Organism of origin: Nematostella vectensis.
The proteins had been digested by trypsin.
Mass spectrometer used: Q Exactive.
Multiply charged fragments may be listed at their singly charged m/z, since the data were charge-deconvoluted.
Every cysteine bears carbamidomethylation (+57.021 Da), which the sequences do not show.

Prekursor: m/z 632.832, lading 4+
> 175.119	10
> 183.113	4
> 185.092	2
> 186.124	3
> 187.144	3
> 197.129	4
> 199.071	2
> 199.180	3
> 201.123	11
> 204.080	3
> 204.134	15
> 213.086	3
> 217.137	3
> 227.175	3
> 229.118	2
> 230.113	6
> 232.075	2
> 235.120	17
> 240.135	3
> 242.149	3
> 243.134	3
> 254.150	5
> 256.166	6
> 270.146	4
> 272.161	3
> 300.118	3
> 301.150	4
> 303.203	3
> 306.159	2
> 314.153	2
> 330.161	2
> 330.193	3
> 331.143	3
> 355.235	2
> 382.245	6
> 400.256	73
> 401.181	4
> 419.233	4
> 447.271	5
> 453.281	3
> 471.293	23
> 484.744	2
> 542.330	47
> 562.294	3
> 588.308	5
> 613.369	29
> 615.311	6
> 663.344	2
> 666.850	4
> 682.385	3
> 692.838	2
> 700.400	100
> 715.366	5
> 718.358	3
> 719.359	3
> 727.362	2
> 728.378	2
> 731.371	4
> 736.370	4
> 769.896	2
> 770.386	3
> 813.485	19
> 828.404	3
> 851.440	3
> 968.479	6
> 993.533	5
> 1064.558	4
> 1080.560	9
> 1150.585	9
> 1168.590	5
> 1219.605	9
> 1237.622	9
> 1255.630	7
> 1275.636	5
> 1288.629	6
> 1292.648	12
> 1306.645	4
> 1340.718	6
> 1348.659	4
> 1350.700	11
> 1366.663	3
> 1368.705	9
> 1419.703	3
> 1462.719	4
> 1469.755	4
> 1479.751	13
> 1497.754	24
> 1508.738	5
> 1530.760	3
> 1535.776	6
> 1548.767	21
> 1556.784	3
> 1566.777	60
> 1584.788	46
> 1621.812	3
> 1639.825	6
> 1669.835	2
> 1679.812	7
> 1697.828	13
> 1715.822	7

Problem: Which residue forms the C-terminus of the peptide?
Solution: The residue is lysine (K).

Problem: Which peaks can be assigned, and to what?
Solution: 183.113 is int LS-H2O, 186.124 is y2-H2O, 197.129 is int PV, 201.123 is int LS, 204.134 is y2, 229.118 is int DL, 230.113 is int SAA, 235.120 is b2, 240.135 is int AAP, 243.134 is int LE, 254.150 is int PVG, 272.161 is int ISA, 301.150 is int SAAA, 303.203 is y3, 330.193 is b3-H2O, 382.245 is y4-H2O, 400.256 is y4, 447.271 is b4, 471.293 is y5, 484.744 is b8^2, 542.330 is y6, 562.294 is b5, 613.369 is y7, 682.385 is y8-H2O, 700.400 is y8, 715.366 is y15-H2O^2, 813.485 is y9, 968.479 is b8, 1150.585 is b10-H2O, 1168.590 is b10, 1237.622 is b11-H2O, 1255.630 is b11, 1340.718 is a12, 1350.700 is b12-H2O, 1368.705 is b12, 1469.755 is a13, 1479.751 is b13-H2O, 1497.754 is b13, 1566.777 is b14-H2O, 1584.788 is b14, 1697.828 is b15-H2O, 1715.822 is b15

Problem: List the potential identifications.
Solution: HPLVDKYDLSSLESMISAAAPVGK - confident, 99%